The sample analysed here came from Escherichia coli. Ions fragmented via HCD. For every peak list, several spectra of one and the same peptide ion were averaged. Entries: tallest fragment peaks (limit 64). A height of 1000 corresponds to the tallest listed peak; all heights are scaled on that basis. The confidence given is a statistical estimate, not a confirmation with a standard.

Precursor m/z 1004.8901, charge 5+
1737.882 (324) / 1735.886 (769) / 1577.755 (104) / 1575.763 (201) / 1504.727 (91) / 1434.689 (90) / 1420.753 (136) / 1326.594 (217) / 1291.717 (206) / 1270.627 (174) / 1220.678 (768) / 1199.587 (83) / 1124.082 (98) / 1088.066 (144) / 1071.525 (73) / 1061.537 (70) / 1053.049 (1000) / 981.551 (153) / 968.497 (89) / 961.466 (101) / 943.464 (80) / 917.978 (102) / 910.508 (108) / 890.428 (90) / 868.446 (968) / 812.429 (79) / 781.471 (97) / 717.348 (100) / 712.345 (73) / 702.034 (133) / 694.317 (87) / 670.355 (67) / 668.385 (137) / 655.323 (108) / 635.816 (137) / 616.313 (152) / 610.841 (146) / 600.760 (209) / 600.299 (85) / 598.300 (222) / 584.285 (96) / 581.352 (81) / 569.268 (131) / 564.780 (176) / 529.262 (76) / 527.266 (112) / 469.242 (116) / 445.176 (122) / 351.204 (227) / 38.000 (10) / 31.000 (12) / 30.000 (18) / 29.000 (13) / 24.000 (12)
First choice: AAPAASFPVMQQAYAAPMM[+15.9949]QQPAQSNAAAPATVPSMEAPAAAEISGHIVR [weak, 45%]; AAPAASFPVMQQAYAAPM[+15.9949]MQQPAQSNAAAPATVPSMEAPAAAEISGHIVR [weak, 40%]
Peak annotations, taking the likeliest candidate:
1737.882 (324) ? / 1735.886 (769) y17 / 1577.755 (104) ? / 1575.763 (201) b16 / 1504.727 (91) b15 / 1434.689 (90) ? / 1420.753 (136) y14 / 1326.594 (217) ? / 1291.717 (206) y13 / 1270.627 (174) b13 / 1220.678 (768) y12 / 1199.587 (83) b12 / 1124.082 (98) ? / 1088.066 (144) y22++ / 1071.525 (73) b11 / 1061.537 (70) ? / 1053.049 (1000) ? / 981.551 (153) y9 / 968.497 (89) y19++ / 961.466 (101) ? / 943.464 (80) b10 / 917.978 (102) y18++ / 910.508 (108) y8 / 890.428 (90) ? / 868.446 (968) y17++ / 812.429 (79) b9 / 781.471 (97) y7 / 717.348 (100) ? / 712.345 (73) ? / 702.034 (133) y21+++ / 694.317 (87) ? / 670.355 (67) ? / 668.385 (137) y6 / 655.323 (108) PVMQQA internal / 635.816 (137) ? / 616.313 (152) b7 / 610.841 (146) y12++ / 600.760 (209) ? / 600.299 (85) ? / 598.300 (222) b7-H2O / 584.285 (96) PVMQQ internal / 581.352 (81) y5 / 569.268 (131) PAQSNA internal / 564.780 (176) ? / 529.262 (76) ? / 527.266 (112) ? / 469.242 (116) b6 / 445.176 (122) PSME internal / 351.204 (227) ? / 38.000 (10) ? / 31.000 (12) ? / 30.000 (18) ? / 29.000 (13) ? / 24.000 (12) ?